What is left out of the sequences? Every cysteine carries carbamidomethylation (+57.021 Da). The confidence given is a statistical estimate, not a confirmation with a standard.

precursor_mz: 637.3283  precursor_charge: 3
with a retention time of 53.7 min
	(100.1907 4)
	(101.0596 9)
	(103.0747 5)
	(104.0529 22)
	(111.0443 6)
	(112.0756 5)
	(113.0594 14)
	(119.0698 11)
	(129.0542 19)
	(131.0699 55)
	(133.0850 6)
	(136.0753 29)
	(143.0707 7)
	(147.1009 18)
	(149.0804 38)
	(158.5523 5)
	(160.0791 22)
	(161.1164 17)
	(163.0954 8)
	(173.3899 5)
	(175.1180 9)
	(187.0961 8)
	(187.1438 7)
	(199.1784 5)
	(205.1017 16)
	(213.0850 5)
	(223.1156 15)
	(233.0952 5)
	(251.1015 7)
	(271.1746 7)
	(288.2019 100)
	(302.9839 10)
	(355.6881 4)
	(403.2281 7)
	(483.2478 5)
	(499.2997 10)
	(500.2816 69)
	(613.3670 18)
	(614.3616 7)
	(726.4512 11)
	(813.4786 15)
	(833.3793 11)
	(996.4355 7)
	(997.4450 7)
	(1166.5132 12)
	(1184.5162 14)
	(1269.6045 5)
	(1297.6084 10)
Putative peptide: MTLDRSEYTSLIPN[Deamidated]LR
Estimated confidence: 0.99
Other contenders: none in contention
Modified residues: deamidation on N14 | Theoretical neutral mass: 1908.9615 Da | Mass error: +0.8 ppm | Share of listed intensity explained: 54% | Bonds covered: 10 of 15 | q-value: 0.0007 | From protein: Low-density lipoprotein receptor (LDLR, P01130) | Position in protein: 412-427 | Organism: Homo sapiens | Residues whose order the peaks leave open: M1-T2, L3-E7
Annotation: 104.0529 [imm. M]; 136.0753 [imm. Y]; 175.1180 [y1]; 205.1017 [a2]; 213.0850 [int(PN[Deamidated])]; 233.0952 [b2]; 271.1746 [y2-NH3]; 288.2019 [y2]; 403.2281 [y3]; 483.2478 [y4-NH3]; 500.2816 [y4]; 613.3670 [y5]; 726.4512 [y6]; 813.4786 [y7]; 833.3793 [b7]; 996.4355 [b8]; 997.4450 [b8 iso1]; 1166.5132 [b10-H2O]; 1184.5162 [b10]; 1269.6045 [a11]; 1297.6084 [b11]

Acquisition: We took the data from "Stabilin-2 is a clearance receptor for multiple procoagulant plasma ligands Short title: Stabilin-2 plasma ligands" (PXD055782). Material from Homo sapiens was analysed. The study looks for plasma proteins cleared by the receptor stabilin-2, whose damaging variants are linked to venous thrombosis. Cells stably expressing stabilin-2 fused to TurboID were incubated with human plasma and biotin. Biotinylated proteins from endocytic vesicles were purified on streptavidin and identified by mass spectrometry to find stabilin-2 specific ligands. The proteins were cleaved with trypsin. Spectra were acquired by HCD fragmentation; the instrument was Q Exactive.